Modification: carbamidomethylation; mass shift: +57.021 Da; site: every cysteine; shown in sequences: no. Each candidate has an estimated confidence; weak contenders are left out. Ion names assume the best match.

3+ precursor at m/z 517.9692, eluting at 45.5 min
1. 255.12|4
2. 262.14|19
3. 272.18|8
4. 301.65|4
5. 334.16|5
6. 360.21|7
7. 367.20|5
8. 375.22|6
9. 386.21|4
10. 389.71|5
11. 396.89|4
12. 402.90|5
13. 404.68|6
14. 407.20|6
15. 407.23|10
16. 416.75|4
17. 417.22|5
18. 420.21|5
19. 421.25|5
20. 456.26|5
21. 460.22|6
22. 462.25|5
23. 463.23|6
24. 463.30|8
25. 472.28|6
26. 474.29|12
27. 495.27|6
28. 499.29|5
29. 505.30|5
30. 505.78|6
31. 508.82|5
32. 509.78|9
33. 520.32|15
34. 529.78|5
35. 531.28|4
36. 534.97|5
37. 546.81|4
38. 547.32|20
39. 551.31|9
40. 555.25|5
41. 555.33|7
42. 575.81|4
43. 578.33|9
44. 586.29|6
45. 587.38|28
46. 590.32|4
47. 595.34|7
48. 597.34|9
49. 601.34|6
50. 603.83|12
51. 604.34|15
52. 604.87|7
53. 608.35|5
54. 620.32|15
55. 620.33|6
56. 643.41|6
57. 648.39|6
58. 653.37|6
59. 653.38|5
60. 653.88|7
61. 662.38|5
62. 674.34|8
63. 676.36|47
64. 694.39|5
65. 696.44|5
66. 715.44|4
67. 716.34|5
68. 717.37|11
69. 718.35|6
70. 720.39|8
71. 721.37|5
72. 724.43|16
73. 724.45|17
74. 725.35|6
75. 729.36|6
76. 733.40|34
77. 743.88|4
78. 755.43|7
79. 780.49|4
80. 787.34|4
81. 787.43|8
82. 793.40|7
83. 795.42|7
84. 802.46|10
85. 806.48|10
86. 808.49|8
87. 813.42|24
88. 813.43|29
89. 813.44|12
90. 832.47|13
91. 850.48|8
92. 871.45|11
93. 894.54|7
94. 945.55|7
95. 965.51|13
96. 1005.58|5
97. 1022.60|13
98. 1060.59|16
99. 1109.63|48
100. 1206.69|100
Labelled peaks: y2 +DK = 262.14, y3 +L = 375.22, y4 +V = 474.29, y5 +L = 587.38, y6 +H = 724.43, y8 +GI = 894.54, y9 +Q = 1022.60, y10 +S = 1109.63, y11 +P = 1206.69, y11(2+) = 603.83, y11(3+) = 402.90, y12(2+) +V = 653.38, b9 = 965.51, y9-NH3 = 1005.58, y10-NH3(2+) = 546.81, y11-NH3(2+) = 595.34, b10-H2O = 1060.59, b13-H2O(2+) = 694.39, internal IHLV = 463.30, internal PSQGIH = 620.32, y11(2+) M+1 = 604.34, y12(2+) M+1 = 653.88
Best hit: FVVPSQGIHLVLDK (confidence 99%)
Formula: C73H118N18O19
Theoretical neutral mass: 1550.8821 Da
Mass error: +2.4 ppm
Intensity explained: 37%
Bonds covered: 10 of 13
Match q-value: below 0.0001
Observed mass: 1550.886 Da
Residues the ladder does not order: F1-V2, G7-I8, D13-K14

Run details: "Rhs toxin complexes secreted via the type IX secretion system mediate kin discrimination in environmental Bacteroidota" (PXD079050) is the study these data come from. The sample comes from Chryseobacterium nematophagum. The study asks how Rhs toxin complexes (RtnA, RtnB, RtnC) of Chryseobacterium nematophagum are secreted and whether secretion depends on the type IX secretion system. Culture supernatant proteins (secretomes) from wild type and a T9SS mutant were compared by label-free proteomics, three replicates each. Sample details: material: culture supernatant (secreted proteins); time: overnight culture; extract: TCA precipitation. Digested with trypsin. The experiment used timsTOF HT as its mass spectrometer.